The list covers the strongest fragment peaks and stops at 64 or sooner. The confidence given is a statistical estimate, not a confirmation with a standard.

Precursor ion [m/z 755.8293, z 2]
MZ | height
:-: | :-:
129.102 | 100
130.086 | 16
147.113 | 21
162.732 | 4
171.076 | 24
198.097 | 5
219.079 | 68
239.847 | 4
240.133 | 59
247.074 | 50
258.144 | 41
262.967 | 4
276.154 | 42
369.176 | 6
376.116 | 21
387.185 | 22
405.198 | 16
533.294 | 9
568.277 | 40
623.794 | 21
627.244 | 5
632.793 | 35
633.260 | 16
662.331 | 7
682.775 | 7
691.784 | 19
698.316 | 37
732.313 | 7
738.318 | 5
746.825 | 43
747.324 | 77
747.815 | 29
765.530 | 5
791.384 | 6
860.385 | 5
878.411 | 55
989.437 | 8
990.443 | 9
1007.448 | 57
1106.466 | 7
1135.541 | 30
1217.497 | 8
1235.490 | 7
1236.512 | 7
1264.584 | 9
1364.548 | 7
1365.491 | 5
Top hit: DMEKESEEKEEK
Assignment confidence: 99%
Modifications: none | Error: -4.2 ppm | Explained intensity: 83% | Observed mass: 1509.644 Da | Residues the ladder does not order: none
Labelled peaks: 129.102 y1-18, 130.086 y1-17, 147.113 y1, 219.079 a2, 247.074 b2, 258.144 y2-18, 276.154 y2, 376.116 b3, 387.185 y3-18, 405.198 y3, 533.294 y4, 568.277 y9^2, 623.794 y10-18^2, 632.793 y10^2, 633.260 b5, 662.331 y5, 682.775 b11^2, 698.316 y11^2, 746.825 p-18^2, 747.324 p-17^2, 791.384 y6, 860.385 y7-18, 878.411 y7, 989.437 y8-18, 990.443 y8-18 iso1, 1007.448 y8, 1106.466 b9, 1135.541 y9, 1217.497 b10-18, 1235.490 b10, 1264.584 y10, 1364.548 b11

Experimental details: Taxonomy: Homo sapiens. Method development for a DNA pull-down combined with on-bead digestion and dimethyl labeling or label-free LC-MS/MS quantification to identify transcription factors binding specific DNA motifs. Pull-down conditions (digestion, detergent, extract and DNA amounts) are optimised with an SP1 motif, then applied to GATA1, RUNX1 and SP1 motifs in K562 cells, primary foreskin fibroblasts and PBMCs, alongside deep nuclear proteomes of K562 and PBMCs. The fragmentation method was HCD.